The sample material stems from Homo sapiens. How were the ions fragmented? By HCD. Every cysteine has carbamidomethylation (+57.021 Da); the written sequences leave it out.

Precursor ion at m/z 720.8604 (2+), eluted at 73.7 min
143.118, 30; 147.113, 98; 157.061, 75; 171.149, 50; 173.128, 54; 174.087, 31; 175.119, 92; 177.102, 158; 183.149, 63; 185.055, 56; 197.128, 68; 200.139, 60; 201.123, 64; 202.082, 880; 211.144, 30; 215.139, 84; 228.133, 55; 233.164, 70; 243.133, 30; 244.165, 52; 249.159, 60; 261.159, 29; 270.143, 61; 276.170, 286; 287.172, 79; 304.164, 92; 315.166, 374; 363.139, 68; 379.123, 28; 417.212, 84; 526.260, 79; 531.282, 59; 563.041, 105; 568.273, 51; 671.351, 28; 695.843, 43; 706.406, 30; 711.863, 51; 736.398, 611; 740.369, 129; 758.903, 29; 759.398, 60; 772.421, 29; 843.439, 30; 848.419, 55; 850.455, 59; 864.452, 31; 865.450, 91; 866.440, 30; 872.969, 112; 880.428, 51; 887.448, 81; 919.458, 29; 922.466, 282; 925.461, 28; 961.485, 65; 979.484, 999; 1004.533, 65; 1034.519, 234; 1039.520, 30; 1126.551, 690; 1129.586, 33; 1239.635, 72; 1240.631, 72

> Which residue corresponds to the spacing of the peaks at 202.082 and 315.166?
Here the gap is 113.084, a match for leucine or isoleucine (L/I) with its residue mass of 113.084.

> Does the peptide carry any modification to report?
No, there is none to report.

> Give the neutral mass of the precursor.
Computed: 1439.706 Da. Method: (m/z − 1.00728) × 2.

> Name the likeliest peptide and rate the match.
SNLFGGEPLSYTR
Match confidence: 99%

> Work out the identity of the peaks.
| m/z | ion |
|---|---|
| 175.119 | y1 |
| 526.260 | y4 |
| 736.398 | y6 |
| 922.466 | y8 |
| 979.484 | y9 |
| 1126.551 | y10 |
| 1239.635 | y11 |
| 202.082 | b2 |
| 315.166 | b3 |
| 848.419 | y7-NH3 |
| 185.055 | b2-NH3 |
| 174.087 | a2 |
| 287.172 | a3 |
| 173.128 | int(LS-CO) |
| 183.149 | int(PL-CO) |
| 200.139 | int(NL-CO) |
| 201.123 | int(LS) |
| 211.144 | int(PL) |
| 228.133 | int(NL) |
| 233.164 | int(LF-CO) |
| 261.159 | int(LF) |
| 1240.631 | y11 iso1 |

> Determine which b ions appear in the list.
b2 and b3.

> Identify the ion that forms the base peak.
m/z: 979.484 | Ion: y9 | Description: the last 9 residues (GGEPLSYTR), charge 1+